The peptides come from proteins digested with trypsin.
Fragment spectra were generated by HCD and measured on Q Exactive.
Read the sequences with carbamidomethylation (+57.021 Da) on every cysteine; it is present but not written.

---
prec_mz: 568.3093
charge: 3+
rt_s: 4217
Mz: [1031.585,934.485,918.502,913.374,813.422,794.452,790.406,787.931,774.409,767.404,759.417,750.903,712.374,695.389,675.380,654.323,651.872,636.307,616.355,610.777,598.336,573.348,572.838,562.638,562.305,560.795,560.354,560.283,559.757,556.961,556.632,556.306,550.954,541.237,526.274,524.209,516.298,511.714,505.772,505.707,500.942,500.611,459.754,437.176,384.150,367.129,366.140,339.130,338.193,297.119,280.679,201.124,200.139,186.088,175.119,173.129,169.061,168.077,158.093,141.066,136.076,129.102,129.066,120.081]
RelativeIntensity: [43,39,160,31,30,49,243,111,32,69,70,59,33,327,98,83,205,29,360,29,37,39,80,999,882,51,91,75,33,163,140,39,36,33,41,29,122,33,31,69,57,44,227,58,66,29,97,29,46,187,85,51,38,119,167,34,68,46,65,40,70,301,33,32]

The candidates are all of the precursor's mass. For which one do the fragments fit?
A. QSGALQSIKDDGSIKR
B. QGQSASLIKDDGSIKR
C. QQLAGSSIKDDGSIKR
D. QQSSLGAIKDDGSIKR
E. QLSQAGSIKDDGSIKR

B, i.e. QGQSASLIKDDGSIKR.

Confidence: almost certain, 99%
Fragment matches: 158.093 is a2 | 168.077 is b2-H2O | 169.061 is b2-NH3 | 173.129 is internal SL-CO | 175.119 is y1 | 186.088 is b2 | 200.139 is y3-NH3++ | 201.124 is internal SL | 280.679 is y5++ | 297.119 is b3-NH3 | 338.193 is y6++ | 384.150 is b4-NH3 | 459.754 is y8++ | 505.772 is b10-H2O++ | 516.298 is y9++ | 541.237 is b6-H2O | 560.354 is y5 | 562.305 is precursor-H2O+++ | 562.638 is precursor-NH3+++ | 572.838 is y10++ | 616.355 is y11++ | 651.872 is y12++ | 654.323 is b7-H2O | 675.380 is y6 | 695.389 is y13++ | 750.903 is y14-NH3++ | 759.417 is y14++ | 767.404 is b8-H2O | 787.931 is y15++ | 790.406 is y7 | 918.502 is y8 | 1031.585 is y9